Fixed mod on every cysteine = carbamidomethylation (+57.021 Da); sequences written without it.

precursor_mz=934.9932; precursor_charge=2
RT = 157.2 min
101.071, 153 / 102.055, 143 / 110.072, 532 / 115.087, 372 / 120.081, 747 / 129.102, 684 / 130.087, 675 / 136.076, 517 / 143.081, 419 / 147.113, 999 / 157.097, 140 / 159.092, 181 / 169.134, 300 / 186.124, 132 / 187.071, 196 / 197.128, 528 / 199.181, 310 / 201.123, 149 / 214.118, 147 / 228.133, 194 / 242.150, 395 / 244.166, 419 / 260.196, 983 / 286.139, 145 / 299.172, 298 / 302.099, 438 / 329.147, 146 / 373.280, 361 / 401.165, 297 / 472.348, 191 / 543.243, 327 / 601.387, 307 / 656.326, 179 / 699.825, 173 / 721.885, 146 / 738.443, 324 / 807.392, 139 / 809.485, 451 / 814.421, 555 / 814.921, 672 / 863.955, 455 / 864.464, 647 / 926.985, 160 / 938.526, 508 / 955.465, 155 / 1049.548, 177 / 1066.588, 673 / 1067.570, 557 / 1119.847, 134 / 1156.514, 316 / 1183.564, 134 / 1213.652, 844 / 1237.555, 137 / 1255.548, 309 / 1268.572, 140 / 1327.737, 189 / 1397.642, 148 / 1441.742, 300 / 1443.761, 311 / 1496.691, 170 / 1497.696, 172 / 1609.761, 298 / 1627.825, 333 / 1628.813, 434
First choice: AAVGEDLFQEAHEVILK
Conf.: 99%
PTMs: none
Molecular formula: C84H133N21O27
Matched intensity: 73%
Cleavages seen: 15 of 16
Protein: Glutathione S-transferase theta-1 (GSTT1, P30711)
Protein positions: 200-216
Protein's organism: Homo sapiens
Measured neutral mass: 1867.972 Da
Assigned peaks:
Imm-Q	101.07
Imm-E	102.06
Imm-H	110.07
a2+	115.09
Imm-F	120.08
y1-H2O+	129.10
y1-NH3+	130.09
b2+	143.08
y1+	147.11
internal VG	157.10
internal GE	187.07
internal AVG	228.13
b3+	242.15
y2+	260.20
internal VGE	286.14
b4+	299.17
internal GED	302.10
internal QEA	329.15
y3+	373.28
internal VGED	401.17
y4+	472.35
b6+	543.24
y5+	601.39
b7+	656.33
y6+	738.44
y7+	809.49
y14++	814.42
y14++ isotope	814.92
y15++	863.96
y15++ isotope	864.46
y8+	938.53
y9-NH3+	1049.55
y9+	1066.59
y10+	1213.65
b12+	1268.57
b13+	1397.64
y12+	1441.74
b14+	1496.69
b14+ isotope	1497.70
b15+	1609.76
y14+	1627.83

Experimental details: Organism(s): Homo sapiens. The sample: method: Q Exactive, LC-MS/MS. Fragmentation | HCD.